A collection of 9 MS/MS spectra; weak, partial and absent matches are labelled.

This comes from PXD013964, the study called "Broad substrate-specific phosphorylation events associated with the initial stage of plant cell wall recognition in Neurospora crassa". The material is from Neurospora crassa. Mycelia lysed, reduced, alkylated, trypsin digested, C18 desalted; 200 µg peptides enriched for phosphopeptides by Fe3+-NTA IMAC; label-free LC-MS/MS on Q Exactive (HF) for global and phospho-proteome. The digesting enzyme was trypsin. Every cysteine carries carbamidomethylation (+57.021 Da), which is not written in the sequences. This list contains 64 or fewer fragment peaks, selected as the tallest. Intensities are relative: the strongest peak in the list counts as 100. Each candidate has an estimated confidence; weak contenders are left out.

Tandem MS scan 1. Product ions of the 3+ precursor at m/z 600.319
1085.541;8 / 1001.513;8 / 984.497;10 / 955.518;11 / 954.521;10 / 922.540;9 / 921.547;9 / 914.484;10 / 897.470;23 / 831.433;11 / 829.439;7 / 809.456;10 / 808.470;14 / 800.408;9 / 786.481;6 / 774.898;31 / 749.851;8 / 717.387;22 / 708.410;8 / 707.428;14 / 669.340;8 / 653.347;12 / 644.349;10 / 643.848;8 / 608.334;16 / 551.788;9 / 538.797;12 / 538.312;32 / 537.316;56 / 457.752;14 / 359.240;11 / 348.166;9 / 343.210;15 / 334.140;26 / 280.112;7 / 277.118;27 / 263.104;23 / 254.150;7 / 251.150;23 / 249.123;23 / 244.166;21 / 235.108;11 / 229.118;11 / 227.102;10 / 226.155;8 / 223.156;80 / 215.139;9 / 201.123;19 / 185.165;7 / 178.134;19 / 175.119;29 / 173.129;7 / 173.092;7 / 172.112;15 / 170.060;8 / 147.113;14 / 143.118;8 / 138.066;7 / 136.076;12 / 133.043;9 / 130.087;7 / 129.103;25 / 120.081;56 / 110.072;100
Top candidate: HIDFALTSPFGGGR[Methyl]PGR (55%)
Peak identities: 175.119 y1, 914.484 y9, 457.752 y9++, 1001.513 y10, 551.788 y11++, 608.334 y12++, 643.848 y13++, 717.387 y14++, 774.898 y15++, 831.433 y16++, 251.150 b2, 653.347 y7-NH3, 800.408 y8-NH3, 897.470 y9-NH3, 984.497 y10-NH3, 1085.541 y11-NH3, 348.166 b3-H2O, 223.156 a2, 201.123 internal-ID-CO, 215.139 internal-LT, 229.118 internal-ID, 235.108 internal-DF-CO, 263.104 internal-DF, 334.140 internal-DFA, 110.072 H immonium, 120.081 F immonium, 644.349 y13++ isotope

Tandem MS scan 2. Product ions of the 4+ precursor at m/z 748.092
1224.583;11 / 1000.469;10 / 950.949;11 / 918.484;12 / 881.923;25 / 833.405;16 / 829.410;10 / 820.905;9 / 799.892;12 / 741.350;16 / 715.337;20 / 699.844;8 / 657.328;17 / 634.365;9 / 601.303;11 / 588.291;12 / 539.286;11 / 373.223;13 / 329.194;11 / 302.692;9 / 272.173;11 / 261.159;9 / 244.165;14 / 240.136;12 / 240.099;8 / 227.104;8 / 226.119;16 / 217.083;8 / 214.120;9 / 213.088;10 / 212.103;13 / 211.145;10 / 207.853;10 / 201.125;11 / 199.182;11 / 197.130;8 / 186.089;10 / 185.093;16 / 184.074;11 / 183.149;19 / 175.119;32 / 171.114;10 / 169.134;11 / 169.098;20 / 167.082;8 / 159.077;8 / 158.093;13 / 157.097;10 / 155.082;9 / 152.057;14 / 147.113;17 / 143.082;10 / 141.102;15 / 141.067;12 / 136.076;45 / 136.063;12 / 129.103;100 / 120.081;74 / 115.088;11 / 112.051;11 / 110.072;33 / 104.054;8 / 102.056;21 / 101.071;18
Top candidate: NATGKEDRDLAAAVEGLS[Phospho]CSFNSNAGPR selected as M+2 (35%) / NATGKEDRDLAAAVEGLSCS[Phospho]FNSNAGPR selected as M+2 (35%) / NATGKEDRDLAAAVEGLSCSFNS[Phospho]NAGPR selected as M+2 (10%)
Peak identities under the best match: 175.119 y1, 272.173 y2, 329.194 y3, 715.337 y7, 186.089 b2, 601.303 b6, 657.328 b13++, 799.892 b16++, 1224.583 b12-H2O, 158.093 a2, 214.120 internal-AAA, 226.119 internal-AGP, 102.056 E immonium, 120.081 F immonium

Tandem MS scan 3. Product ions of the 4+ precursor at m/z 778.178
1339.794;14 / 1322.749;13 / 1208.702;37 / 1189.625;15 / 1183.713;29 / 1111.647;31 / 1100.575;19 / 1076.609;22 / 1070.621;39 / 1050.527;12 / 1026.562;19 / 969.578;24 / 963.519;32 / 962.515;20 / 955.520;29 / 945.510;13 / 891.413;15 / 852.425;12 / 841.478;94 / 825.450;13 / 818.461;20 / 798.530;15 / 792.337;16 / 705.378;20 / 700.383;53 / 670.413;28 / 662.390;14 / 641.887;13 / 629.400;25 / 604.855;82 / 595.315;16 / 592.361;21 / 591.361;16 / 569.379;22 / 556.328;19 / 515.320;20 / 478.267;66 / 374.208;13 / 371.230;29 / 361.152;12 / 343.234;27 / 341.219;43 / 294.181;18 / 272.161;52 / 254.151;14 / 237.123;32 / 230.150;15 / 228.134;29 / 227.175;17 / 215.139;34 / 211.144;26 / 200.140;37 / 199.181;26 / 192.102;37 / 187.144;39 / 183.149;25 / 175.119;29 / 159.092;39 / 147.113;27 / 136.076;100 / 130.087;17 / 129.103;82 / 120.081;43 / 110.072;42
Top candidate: YTNLNLSERPVQASVINPPTDKTPALLR selected as M+2 (80%) / YTNLN[Deamidated]LSERPVQASVINPPTDKTPALLR selected as M+1 (5%)
Protein match: DNA-directed RNA polymerase subunit (NCU07166, Q1K5X0)
Protein positions: 202-229
Peak identities under the best match: 175.119 y1, 569.379 y5, 798.530 y7, 1111.647 y10, 556.328 y10++, 1208.702 y11, 604.855 y11++, 1322.749 y12, 361.152 b3-H2O, 237.123 a2, 341.219 internal-LNL, 371.230 internal-ASVI, 136.076 Y immonium

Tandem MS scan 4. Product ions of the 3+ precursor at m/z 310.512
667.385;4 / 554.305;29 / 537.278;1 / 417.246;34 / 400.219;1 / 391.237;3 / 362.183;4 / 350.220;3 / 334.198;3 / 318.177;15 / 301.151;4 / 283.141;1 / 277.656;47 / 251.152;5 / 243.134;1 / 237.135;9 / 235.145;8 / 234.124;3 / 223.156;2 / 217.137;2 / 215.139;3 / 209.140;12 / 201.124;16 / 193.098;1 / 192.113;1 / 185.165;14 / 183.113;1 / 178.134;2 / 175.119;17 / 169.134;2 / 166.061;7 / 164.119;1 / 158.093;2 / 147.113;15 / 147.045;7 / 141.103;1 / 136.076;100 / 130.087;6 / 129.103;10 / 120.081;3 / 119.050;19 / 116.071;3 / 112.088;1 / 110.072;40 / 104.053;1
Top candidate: YVIHVE[Methyl]R (90%)
Protein match: Ribosomal protein L26 (NCU03565, Q1K4V7)
Protein positions: 78-84
Peak identities: 175.119 y1, 318.177 y2, 417.246 y3, 554.305 y4, 277.656 y4++, 667.385 y5, 334.198 y5++, 158.093 y1-NH3, 301.151 y2-NH3, 400.219 y3-NH3, 537.278 y4-NH3, 235.145 a2, 209.140 internal-HV-CO, 215.139 internal-VE[Methyl]-CO, 223.156 internal-IH-CO, 237.135 internal-HV, 243.134 internal-VE[Methyl], 251.152 internal-IH, 350.220 internal-VIH, 110.072 H immonium, 112.088 R-NH3 immonium, 136.076 Y immonium

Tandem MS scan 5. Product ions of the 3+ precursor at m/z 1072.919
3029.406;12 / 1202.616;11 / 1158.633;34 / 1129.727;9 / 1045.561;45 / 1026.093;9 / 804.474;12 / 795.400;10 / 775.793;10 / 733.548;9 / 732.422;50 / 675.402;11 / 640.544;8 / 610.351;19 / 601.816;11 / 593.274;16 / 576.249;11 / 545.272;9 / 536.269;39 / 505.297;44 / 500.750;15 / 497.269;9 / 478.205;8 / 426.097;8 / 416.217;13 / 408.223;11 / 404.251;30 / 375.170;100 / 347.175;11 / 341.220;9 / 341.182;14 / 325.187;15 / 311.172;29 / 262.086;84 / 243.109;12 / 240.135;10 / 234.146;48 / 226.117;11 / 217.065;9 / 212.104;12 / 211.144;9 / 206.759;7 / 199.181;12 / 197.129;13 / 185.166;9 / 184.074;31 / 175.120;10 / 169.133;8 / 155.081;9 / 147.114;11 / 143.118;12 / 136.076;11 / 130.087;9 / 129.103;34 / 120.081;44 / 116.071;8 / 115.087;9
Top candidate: M[Oxidation]NIFAPNLTALIGSLTAAQLLNQAGGLTGLSK selected as M+2 (75%) / M[Oxidation]NIFAPNLTALIGSLTAAQ[Deamidated]LLNQAGGLTGLSK selected as M+1 (15%)
Protein match: Pre-mRNA splicing factor (NCU02716, Q7SGD3)
Protein positions: 274-305
Peak identities under the best match: 147.114 y1, 234.146 y2, 404.251 y4, 505.297 y5, 675.402 y7, 732.422 y8, 1045.561 y11, 1158.633 y12, 262.086 b2, 375.170 b3, 593.274 b5, 1202.616 b11, 129.103 y1-H2O, 130.087 y1-NH3, 311.172 b3-CH4SO, 576.249 b5-NH3, 347.175 a3, 212.104 internal-PN, 243.109 internal-NQ, 325.187 internal-PNL, 341.220 internal-LLN, 497.269 internal-PNLTA, 610.351 internal-PNLTAL, 120.081 F immonium

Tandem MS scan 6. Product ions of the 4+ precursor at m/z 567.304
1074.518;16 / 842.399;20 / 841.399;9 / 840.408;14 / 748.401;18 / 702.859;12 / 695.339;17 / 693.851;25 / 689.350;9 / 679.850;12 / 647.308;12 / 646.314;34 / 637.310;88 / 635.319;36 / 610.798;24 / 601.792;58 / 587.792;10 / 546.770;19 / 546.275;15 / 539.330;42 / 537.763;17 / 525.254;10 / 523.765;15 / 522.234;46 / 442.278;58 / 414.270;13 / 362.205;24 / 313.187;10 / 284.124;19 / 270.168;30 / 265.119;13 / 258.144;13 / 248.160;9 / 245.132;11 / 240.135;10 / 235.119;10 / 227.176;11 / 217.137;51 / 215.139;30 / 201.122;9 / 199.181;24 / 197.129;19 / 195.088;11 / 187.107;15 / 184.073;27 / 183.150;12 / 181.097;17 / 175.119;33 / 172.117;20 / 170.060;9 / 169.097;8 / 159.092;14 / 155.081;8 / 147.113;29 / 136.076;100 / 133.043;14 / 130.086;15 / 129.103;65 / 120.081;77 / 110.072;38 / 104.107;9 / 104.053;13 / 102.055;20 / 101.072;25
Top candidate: ELTTRPCPHQALILLCSQK selected as M+1 (99%)
Protein match: Sucrase/ferredoxin domain-containing protein (NCU05986, Q7S210)
Protein positions: 189-207
Peak identities: 147.113 y1, 362.205 y3, 522.234 y4, 635.319 y5, 748.401 y6, 546.770 b9++, 610.798 b10++, 646.314 b11++, 702.859 b12++, 129.103 y1-H2O, 130.086 y1-NH3, 258.144 y2-NH3, 840.408 b7-H2O, 841.399 b7-NH3, 1074.518 b9-H2O, 537.763 b9-H2O++, 601.792 b10-H2O++, 637.310 b11-H2O++, 693.851 b12-H2O++, 102.055 a1, 215.139 a2, 313.187 internal-QAL, 101.072 Q immonium, 110.072 H immonium, 133.043 C(cam) immonium, 842.399 b7-NH3 isotope

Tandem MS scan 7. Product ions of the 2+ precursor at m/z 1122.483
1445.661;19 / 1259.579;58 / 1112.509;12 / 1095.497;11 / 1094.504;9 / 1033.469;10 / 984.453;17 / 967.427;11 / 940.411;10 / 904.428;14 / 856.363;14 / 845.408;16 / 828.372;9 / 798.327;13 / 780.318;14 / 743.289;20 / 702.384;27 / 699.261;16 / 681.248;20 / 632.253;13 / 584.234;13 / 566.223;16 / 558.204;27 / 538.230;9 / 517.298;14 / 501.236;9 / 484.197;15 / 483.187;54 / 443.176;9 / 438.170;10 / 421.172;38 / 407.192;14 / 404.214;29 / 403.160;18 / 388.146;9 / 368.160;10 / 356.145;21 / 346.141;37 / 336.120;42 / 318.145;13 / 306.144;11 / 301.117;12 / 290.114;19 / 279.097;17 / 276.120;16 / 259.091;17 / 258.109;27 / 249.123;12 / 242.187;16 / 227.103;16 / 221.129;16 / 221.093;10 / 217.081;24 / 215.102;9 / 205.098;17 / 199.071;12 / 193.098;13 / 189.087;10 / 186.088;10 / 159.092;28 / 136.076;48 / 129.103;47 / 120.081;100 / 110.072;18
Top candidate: DTFGYDVWPEESDGQLKQE selected as M+1 (99%)
Protein match: Gld1 (gcy-1, Q7S3U4)
Protein positions: 313-331
Peak identities: 276.120 y2, 404.214 y3, 517.298 y4, 702.384 y6, 904.428 y8, 1033.469 y9, 1259.579 y11, 1445.661 y12, 940.411 y16++, 217.081 b2, 421.172 b4, 584.234 b5, 699.261 b6, 798.327 b7, 984.453 b17++, 258.109 y2-H2O, 259.091 y2-NH3, 199.071 b2-H2O, 346.141 b3-H2O, 403.160 b4-H2O, 566.223 b5-H2O, 681.248 b6-H2O, 780.318 b7-H2O, 189.087 a2, 186.088 internal-GQ, 193.098 internal-GY-CO, 205.098 internal-FG, 215.102 internal-DV, 221.093 internal-GY, 221.129 internal-TF-CO, 227.103 internal-PE, 242.187 internal-LK, 249.123 internal-TF, 279.097 internal-YD, 301.117 internal-DGQ, 306.144 internal-TFG, 336.120 internal-GYD, 356.145 internal-PEE, 368.160 internal-FGY, 388.146 internal-SDGQ, 443.176 internal-PEES, 483.187 internal-FGYD, 558.204 internal-PEESD, 120.081 F immonium, 136.076 Y immonium, 159.092 W immonium

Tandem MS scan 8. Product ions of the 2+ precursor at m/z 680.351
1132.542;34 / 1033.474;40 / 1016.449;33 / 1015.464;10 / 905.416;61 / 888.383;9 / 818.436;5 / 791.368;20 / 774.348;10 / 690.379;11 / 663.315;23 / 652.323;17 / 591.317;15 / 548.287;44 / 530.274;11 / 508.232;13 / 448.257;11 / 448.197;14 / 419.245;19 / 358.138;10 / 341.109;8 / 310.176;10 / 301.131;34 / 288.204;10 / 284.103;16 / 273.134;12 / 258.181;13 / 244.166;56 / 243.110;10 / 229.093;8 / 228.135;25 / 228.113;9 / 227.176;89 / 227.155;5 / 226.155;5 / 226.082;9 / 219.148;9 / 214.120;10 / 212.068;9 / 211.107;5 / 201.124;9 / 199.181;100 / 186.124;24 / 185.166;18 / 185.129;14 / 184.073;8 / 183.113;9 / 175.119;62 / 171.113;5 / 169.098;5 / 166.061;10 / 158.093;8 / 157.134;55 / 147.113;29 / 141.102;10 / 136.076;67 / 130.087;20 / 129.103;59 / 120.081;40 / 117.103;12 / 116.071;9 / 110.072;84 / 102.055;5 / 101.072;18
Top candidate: AINNEQVE[Methyl]GFPK (75%)
Peak identities: 147.113 y1, 244.166 y2, 448.257 y4, 591.317 y5, 690.379 y6, 818.436 y7, 185.129 b2, 129.103 y1-H2O, 130.087 y1-NH3, 226.155 y2-H2O, 157.134 a2, 101.072 Q immonium, 102.055 E immonium, 120.081 F immonium

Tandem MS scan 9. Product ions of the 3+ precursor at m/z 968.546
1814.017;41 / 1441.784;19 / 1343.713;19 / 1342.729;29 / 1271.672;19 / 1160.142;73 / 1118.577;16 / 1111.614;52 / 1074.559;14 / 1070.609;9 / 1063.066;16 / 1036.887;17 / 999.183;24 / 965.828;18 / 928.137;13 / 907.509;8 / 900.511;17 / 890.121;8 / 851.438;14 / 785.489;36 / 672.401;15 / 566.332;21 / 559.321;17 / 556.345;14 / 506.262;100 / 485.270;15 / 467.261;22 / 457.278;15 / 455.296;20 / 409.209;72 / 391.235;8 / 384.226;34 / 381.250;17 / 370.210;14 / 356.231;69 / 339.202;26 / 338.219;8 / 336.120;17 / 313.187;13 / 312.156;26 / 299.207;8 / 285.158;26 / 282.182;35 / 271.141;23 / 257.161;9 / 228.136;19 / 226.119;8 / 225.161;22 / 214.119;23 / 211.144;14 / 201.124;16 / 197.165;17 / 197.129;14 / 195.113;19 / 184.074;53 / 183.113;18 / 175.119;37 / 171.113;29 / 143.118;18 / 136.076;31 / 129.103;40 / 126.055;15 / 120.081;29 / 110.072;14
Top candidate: GLGGVVTPPPVDPFKVASNGLDIILEAAR selected as M+1 (95%) / GLGGVTVPPPVDPFKVASNGLDIILEAAR selected as M+1 (5%)
Protein match: 3-hydroxy-3-methylglutaryl coenzyme A reductase (NCU00712, Q7SET4)
Protein positions: 516-544
Peak identities under the best match: 175.119 y1, 559.321 y5, 672.401 y6, 785.489 y7, 900.511 y8, 1070.609 y10, 1271.672 y12, 1342.729 y13, 1441.784 y14, 1814.017 y17, 907.509 y17++, 1063.066 y20++, 1111.614 y21++, 1160.142 y22++, 171.113 b2, 228.136 b3, 285.158 b4, 384.226 b5, 566.332 b7-H2O, 143.118 a2, 257.161 a4, 356.231 a5, 214.119 internal-GGV, 299.207 internal-KVA, 312.156 internal-PVD, 313.187 internal-GGVV, 391.235 internal-PPPV, 409.209 internal-PPVD, 506.262 internal-PPPVD, 120.081 F immonium